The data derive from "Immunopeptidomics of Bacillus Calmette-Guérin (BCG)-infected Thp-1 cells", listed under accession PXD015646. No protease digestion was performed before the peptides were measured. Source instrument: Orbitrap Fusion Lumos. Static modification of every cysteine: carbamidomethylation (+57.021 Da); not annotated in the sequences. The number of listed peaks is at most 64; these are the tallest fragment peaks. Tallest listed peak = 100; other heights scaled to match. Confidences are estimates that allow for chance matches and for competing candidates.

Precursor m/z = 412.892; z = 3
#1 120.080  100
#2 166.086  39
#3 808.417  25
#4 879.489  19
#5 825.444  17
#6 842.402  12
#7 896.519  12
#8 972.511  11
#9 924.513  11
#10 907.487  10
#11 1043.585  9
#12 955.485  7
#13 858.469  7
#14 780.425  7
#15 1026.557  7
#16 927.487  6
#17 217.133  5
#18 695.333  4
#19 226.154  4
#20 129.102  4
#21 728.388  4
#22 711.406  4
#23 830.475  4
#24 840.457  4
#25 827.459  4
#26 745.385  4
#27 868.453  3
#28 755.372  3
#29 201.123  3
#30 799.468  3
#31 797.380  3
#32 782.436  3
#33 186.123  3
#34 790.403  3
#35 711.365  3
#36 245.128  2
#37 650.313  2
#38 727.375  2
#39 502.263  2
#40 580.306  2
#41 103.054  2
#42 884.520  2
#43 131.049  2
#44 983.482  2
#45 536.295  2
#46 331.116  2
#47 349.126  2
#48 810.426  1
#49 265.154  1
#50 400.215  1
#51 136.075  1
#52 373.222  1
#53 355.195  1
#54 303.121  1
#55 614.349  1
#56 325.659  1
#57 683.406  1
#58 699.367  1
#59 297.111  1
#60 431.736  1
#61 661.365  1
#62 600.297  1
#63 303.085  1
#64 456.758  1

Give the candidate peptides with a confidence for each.
1. FPKEKDLNVF: confident, 99%

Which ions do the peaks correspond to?
166.086 = y1 +F; 265.154 = y2 +V; 245.128 = b2 +FP; 373.222 = b3 +K; 502.263 = b4 +E; 745.385 = b6 +KD; 858.469 = b7 +L; 972.511 = b8 +N; 536.295 = b9++ +V; 727.375 = b6-H2O; 840.457 = b7-H2O; 955.485 = b8-NH3; 217.133 = a2; 830.475 = a7; 226.154 = PK internal; 355.195 = PKE internal; 711.406 = PKEKDL internal; 120.080 = imm F

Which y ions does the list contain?
y1 and y2.